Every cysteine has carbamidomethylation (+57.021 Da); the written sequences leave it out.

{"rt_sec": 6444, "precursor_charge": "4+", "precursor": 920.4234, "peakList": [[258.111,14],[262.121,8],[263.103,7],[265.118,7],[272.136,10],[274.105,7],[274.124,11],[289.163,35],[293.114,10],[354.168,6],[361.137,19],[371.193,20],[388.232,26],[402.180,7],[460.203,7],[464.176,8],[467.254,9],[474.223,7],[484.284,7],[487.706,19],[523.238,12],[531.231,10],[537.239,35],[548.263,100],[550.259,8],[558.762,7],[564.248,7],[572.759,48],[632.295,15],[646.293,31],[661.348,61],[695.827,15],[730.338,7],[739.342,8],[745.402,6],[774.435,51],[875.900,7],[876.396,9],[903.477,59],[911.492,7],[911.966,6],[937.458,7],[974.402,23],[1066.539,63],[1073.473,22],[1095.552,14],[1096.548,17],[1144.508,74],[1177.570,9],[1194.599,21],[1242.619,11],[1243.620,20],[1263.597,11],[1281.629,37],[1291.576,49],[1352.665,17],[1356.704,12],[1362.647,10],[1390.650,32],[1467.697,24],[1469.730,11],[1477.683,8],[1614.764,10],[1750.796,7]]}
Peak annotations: y2 +NR at 289.163, y3 +V at 388.232, y4 +C at 548.263, y5 +L at 661.348, y6 +L at 774.435, y7 +E at 903.477, y8 +Y at 1066.539, y9 +Q at 1194.599, y10 +S at 1281.629, y11 +A at 1352.665, y12 +D at 1467.697, y13 +F at 1614.764, b2 +CL at 274.124, b3 +Q at 402.180, b4 +E at 531.231, b8 at 974.402, b8 2+ at 487.706, b9 +V at 1073.473, b9 2+ at 537.239, b10 +A at 1144.508, b10 2+ at 572.759, b11 +F at 1291.576, b11 2+ at 646.293, b12 +V at 1390.650, b12 2+ at 695.827, b13 +S at 1477.683, b13 2+ at 739.342, b16 2+ +SAD at 875.900, y2-NH3 at 272.136, y9-NH3 at 1177.570, b10-NH3 2+ at 564.248, b13-H2O 2+ at 730.338, a12 at 1362.647, internal QE at 258.111, internal NF at 262.121, internal FD at 263.103, internal YE-CO at 265.118, internal SAD at 274.105, internal YE at 293.114, internal SSAD at 361.137, internal LQE at 371.193, internal SNFD at 464.176, b16 2+ isotope at 876.396
Interpretation: CLQEDRGDVAFVSSADLSNFDASQYELLCVNR [99%]
Modifications: only the fixed ones; Formula: C155H240N44O56S2; Calculated monoisotopic mass: 3677.6726 Da; Precursor error: -2.2 ppm; Intensity explained: 84%; Cleavages seen: 22 of 31; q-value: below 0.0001; Organism: Bombyx mori; Measured neutral mass: 3677.664 Da; Order taken from the database: C1-L2, D5-D8, S14-D16, L17-N19, N31-R32

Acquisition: Taxonomy: Bombyx mori. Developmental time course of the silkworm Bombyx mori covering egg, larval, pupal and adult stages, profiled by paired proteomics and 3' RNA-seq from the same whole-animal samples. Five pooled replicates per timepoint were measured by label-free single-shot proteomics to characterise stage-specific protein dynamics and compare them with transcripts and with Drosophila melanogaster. The sample: material: whole animal; time: pupa, day 3 post-pupation; stage: pupa. Digestion protease: trypsin. Recorded with HCD fragmentation (instrument: Orbitrap Exploris 480).